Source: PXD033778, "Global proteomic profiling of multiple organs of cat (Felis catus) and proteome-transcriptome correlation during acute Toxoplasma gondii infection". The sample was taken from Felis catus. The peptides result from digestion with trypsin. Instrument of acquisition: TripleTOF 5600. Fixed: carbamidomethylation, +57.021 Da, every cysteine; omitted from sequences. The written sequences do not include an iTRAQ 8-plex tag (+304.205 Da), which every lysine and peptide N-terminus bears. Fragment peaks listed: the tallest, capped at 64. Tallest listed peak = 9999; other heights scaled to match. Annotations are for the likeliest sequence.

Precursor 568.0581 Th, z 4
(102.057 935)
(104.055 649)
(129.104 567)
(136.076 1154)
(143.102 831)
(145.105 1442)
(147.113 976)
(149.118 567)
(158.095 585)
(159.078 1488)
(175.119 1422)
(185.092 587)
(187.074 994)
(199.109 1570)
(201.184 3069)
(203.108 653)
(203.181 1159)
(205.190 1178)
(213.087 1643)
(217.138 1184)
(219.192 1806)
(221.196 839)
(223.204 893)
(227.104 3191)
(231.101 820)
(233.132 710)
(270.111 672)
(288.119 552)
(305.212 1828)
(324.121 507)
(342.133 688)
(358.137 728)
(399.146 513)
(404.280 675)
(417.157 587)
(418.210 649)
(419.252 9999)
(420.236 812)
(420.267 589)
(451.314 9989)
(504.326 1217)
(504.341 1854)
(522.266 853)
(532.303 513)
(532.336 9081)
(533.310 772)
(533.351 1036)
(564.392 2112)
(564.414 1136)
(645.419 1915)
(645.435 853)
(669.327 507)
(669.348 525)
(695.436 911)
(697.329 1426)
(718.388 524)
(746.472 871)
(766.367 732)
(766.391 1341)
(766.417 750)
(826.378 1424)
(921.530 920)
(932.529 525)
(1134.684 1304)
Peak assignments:
- 451.314: y1 +K
- 564.392: y2 +I
- 695.436: y3 +M
- 921.530: y5 +PE
- 669.348: y9++
- 419.252: b1 +N
- 532.336: b2 +L
- 645.419: b3 +L
- 746.472: b4 +T
- 932.529: b6 +GE
- 504.341: a2
- 185.092: internal DP-CO
- 213.087: internal DP
- 288.119: internal TGE
- 417.157: internal GETE
- 305.212: tag ion
Peptide: NLLTGETEADPEMIK
Match probability: 0.99
Other candidates: none close
Modifications: only the fixed ones; Chemical formula: C84[13C]14H165N23[15N]2O33S; Monoisotopic mass: 2268.2133 Da; Bond coverage: 9 of 14; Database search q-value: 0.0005; Source protein: CLPTM1 regulator of GABA type A receptor forward trafficking (CLPTM1, A0ABI7Y3C9); Location: 210-224; Precursor neutral mass: 2268.203 Da; Residues whose order the peaks leave open: G5-E6, T7-D10, P11-E12